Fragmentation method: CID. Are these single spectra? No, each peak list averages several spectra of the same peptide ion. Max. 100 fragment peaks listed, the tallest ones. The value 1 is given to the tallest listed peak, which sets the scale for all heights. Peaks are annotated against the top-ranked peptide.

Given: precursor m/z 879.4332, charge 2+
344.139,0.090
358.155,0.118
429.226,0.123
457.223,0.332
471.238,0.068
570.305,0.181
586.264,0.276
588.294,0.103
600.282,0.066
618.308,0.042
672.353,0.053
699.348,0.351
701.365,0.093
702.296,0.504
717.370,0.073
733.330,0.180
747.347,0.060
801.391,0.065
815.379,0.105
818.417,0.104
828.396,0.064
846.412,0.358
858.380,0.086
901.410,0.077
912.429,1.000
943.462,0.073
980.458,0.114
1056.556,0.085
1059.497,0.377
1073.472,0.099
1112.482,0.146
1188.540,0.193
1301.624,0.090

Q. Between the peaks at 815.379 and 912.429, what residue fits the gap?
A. Here the gap is 97.050, a match for proline (P) with its residue mass of 97.053.

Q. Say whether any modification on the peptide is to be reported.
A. Nope.

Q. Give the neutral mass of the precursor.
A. Mass (neutral) 1756.852 Da, computed as (m/z − 1.00728) × 2.

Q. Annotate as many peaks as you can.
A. 344.139 -> int. DEV, 358.155 -> b3, 429.226 -> a4, 457.223 -> b4, 471.238 -> int. EVLE, 570.305 -> b5, 586.264 -> y10-NH3 2+, 699.348 -> b6, 702.296 -> y6, 815.379 -> y7, 818.417 -> a7, 828.396 -> b7-H2O, 846.412 -> b7, 912.429 -> y8, 943.462 -> b8, 1056.556 -> b9, 1059.497 -> y9, 1188.540 -> y10, 1301.624 -> y11

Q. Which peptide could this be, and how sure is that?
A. IDEVLEFPLPGEDER, 0.99

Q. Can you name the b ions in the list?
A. b3, b4, b5, b6, b7, b8 and b9.

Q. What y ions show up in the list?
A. y6, y7, y8, y9, y10 and y11.

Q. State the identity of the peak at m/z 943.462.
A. Peak at m/z 943.462, assigned b8: the first 8 residues (IDEVLEFP), charge 1+.

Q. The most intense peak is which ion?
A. Ion: y8. m/z: 912.429. Corresponds to the last 8 residues (PLPGEDER), charge 1+.